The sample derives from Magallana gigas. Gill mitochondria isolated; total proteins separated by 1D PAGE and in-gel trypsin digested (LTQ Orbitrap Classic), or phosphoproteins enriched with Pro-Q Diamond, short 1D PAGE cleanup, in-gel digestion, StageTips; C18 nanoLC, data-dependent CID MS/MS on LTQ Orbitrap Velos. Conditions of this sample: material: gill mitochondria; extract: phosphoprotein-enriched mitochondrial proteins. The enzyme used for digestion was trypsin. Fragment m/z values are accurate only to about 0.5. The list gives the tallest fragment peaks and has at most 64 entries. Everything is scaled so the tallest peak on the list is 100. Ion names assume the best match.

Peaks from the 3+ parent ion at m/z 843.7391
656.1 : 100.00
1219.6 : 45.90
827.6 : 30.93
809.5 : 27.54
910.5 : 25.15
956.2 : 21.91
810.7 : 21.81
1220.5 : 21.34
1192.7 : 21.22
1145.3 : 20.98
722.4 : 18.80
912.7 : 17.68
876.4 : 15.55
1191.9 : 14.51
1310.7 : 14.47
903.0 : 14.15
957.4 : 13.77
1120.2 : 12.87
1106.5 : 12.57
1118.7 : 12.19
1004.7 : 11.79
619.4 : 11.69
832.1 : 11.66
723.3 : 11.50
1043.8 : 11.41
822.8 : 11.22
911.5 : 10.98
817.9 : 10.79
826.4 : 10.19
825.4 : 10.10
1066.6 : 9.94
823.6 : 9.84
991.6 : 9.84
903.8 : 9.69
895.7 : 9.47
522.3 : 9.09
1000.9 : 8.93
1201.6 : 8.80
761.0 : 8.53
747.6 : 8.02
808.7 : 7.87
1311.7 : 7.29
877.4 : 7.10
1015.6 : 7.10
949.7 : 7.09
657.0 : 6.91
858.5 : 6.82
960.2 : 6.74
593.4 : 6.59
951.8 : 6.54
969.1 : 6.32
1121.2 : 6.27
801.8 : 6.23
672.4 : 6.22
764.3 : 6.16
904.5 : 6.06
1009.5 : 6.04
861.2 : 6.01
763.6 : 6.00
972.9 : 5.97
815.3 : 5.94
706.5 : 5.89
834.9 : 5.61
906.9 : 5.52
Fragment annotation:
* 522.3 = y4
* 593.4 = y5
* 722.4 = y6
* 809.5 = y7
* 910.5 = y8
* 1009.5 = y9
* 1066.6 = y10
* 1310.7 = y12
* 656.1 = y12^2
* 827.6 = y15^2
* 912.7 = y17^2
* 956.2 = y18^2
* 619.4 = b6
* 706.5 = b7
* 876.4 = b9
* 1106.5 = b11
* 1219.6 = b12
* 969.1 = b19^2
* 1004.7 = b20^2
* 1118.7 = b22^2
* 858.5 = b9-18
* 1201.6 = b12-18
* 895.7 = b18-18^2
* 761.0 = b15^2 or y14-18^2
* 723.3 = y6 iso1
* 877.4 = b9 iso1
* 911.5 = y8 iso1
* 1220.5 = b12 iso1
* 1311.7 = y12 iso1
Call: AFEEAASGIDDIPFGVTSEADLFK, probability 99%
Mods: none | Calculated monoisotopic mass: 2528.1959 Da | Cleavages seen: 13 of 23 | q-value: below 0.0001 | Precursor neutral mass: 2528.195 Da | Residues whose order the peaks leave open: A1-A6, G8-I9, P13-F14, D21-L22, F23-K24